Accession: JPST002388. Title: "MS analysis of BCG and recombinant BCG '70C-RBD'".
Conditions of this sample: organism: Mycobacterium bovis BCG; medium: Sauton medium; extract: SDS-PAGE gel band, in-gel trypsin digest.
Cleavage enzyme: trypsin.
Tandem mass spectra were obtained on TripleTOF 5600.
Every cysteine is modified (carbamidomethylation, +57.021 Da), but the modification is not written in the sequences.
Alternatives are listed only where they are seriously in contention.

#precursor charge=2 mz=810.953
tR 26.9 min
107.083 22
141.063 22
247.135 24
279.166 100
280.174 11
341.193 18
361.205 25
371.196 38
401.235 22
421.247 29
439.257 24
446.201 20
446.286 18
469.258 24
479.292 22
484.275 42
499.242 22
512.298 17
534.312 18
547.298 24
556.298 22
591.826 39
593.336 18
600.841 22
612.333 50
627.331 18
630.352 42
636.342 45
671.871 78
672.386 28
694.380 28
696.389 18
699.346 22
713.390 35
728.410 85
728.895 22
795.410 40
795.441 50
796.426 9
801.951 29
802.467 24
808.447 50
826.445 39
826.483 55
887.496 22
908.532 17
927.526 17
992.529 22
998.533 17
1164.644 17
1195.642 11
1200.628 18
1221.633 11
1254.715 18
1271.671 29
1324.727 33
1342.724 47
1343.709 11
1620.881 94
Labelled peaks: 279.166 -> y2 | 280.174 -> y2 M+1 | 371.196 -> b3 | 421.247 -> y4 | 484.275 -> b4 | 593.336 -> y6 | 612.333 -> b5 | 694.380 -> y7 | 713.390 -> b6 | 795.410 -> y8 | 796.426 -> y8 M+1 | 801.951 -> precursor-H2O++ | 808.447 -> b7-H2O | 826.483 -> b7 | 908.532 -> y9 | 927.526 -> b8 | 1200.628 -> b11 | 1271.671 -> b12 | 1324.727 -> b13-H2O | 1342.724 -> b13 | 1343.709 -> b13 M+1 | 1620.881 -> precursor
Top candidate: LEQLQTLTTTAAALF - probable, 90%
Intensity explained: 45%
Bond coverage: 10 of 14
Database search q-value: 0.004
Termini: one end was not made by the enzyme
Order not fixed by the main ion series: L1-Q3, T10-A11, L14-F15